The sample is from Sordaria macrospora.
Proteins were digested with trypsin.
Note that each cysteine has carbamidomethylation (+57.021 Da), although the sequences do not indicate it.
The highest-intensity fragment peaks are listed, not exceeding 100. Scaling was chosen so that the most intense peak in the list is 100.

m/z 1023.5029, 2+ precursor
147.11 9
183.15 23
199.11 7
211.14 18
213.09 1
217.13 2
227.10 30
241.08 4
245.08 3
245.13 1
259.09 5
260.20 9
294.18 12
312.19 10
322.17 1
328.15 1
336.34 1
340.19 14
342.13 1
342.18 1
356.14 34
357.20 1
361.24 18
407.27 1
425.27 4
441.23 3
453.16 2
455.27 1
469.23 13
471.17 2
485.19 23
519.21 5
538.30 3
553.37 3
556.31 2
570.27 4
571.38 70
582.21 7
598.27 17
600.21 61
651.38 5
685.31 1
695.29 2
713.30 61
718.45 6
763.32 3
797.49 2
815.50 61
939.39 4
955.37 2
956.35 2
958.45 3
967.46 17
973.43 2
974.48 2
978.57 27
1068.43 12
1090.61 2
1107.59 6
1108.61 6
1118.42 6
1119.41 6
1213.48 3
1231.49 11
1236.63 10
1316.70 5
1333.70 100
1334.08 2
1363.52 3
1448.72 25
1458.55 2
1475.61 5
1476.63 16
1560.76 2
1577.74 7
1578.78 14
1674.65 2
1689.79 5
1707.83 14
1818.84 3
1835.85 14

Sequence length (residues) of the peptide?
The peptide is 17 residues long.

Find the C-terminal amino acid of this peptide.
Lysine, written K.

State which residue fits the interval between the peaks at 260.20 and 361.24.
The separation is 101.04, consistent with threonine (T) at residue mass 101.05.

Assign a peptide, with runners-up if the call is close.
{"LPEEEDPEEYPFPLTLK": "confident, 98%"}

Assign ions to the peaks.
147.11	y1
183.15	a2
199.11	PE-CO internal
211.14	b2
213.09	DP internal
217.13	PF-CO internal
227.10	PE internal
241.08	EE-H2O internal
245.08	ED internal
245.13	PF internal
259.09	EE internal
260.20	y2
312.19	a3
322.17	b3-H2O
340.19	b3
342.13	EDP internal
356.14	PEE internal
361.24	y3
425.27	PLTL internal
441.23	a4
455.27	PFPL internal
469.23	b4
471.17	EEDP internal
485.19	PEEE internal
519.21	PEEY internal
553.37	y5-H2O
556.31	PFPLT internal
570.27	a5
571.38	y5
598.27	b5
600.21	PEEED internal
685.31	a6
695.29	b6-H2O
713.30	b6
718.45	y6
797.49	y7-H2O
815.50	y7
939.39	b8
958.45	y16-NH3++
978.57	y8
1068.43	b9
1107.59	y9
1213.48	b10-H2O
1231.49	b10
1333.70	y11
1448.72	y12
1475.61	b12
1560.76	y13-NH3
1689.79	y14-NH3
1818.84	y15-NH3
1835.85	y15

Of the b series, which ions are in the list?
b2, b3, b4, b5, b6, b8, b9, b10 and b12.

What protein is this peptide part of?
Glycogen [starch] synthase (SMACR_06646, A0A8S8ZZL8), residues 669 to 685.